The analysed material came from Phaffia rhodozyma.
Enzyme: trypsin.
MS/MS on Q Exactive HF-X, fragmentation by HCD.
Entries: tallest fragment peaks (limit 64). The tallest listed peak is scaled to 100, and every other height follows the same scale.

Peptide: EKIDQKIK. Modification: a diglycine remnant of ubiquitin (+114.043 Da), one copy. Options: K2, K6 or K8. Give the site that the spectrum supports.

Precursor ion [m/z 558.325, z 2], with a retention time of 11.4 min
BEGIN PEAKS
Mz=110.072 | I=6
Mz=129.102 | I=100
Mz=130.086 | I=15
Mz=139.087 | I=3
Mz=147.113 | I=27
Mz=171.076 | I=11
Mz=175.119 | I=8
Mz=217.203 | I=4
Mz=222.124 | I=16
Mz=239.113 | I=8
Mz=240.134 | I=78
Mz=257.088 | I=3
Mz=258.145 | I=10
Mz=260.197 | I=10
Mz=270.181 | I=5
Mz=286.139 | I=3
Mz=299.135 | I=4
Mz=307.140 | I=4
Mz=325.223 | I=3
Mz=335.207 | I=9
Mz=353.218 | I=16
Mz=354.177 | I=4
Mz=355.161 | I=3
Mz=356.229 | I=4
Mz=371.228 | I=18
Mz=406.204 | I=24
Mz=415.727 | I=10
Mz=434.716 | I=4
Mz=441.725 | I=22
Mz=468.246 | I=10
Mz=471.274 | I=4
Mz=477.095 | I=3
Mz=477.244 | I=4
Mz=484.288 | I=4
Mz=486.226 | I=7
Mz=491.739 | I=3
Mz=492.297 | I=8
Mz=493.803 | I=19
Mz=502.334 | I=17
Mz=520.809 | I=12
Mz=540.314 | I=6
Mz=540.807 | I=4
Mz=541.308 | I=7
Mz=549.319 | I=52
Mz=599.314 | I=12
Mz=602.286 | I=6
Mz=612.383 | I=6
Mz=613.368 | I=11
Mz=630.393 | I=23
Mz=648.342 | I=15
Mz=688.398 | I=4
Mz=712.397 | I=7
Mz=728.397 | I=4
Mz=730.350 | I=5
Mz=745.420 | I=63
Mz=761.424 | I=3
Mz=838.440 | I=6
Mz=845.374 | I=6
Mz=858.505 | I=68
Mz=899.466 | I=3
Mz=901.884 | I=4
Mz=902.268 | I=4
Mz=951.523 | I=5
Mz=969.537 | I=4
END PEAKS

The modification must be on K6, not on K8, to fit y1 at 147.113, y2 at 260.197 and b7 at 969.537. There is a fit between y4 at 630.393, y5 at 745.420 and y6 at 858.505 and K6, and none between y4 at 630.393, y5 at 745.420 and y6 at 858.505 and K2. The site turns out to be K6: EKIDQK(+114.04)IK.

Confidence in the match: high, 99%
Peak assignments: y1-H2O 129.10; b2-H2O 240.13; y6 858.51; y5 745.42; p-H2O²⁺ 549.32; y1 147.11; y4 630.39; y7²⁺ 493.80; b3 371.23; y3 502.33; b3-H2O 353.22; y1-NH3 130.09; int. IDQK(+114.04) 599.31; y4-NH3 613.37; y2 260.20; b2 258.15; b4-H2O 468.25; y4-H2O 612.38; b6-H2O 838.44; b7-H2O 951.52; int. K(+114.04)I 356.23; int. QK(+114.04)I 484.29; y5-NH3 728.40; b7 969.54